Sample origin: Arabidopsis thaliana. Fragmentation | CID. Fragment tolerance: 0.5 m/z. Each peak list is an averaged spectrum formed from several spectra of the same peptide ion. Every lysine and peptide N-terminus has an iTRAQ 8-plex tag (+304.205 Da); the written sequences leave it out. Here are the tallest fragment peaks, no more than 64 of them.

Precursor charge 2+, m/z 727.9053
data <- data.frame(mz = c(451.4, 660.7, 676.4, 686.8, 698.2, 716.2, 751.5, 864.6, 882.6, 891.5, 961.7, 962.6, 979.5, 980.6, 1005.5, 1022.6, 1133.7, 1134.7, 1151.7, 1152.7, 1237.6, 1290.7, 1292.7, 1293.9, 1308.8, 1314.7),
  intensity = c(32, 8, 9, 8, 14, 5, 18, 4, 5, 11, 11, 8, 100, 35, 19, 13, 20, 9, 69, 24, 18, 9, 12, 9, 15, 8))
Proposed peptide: GNPMWNK
Confidence: very strong
Explained intensity: 41% | Protein: Aconitate hydratase 3, mitochondrial (ACO3, Q9SIB9) | Species: Arabidopsis thaliana | Order not fixed by the main ion series: G1-N2, W5-N6
Annotated peaks: 451.4 = y1, 751.5 = y3, 882.6 = y4, 979.5 = y5, 864.6 = y4-18, 676.4 = a4, 980.6 = y5 M+1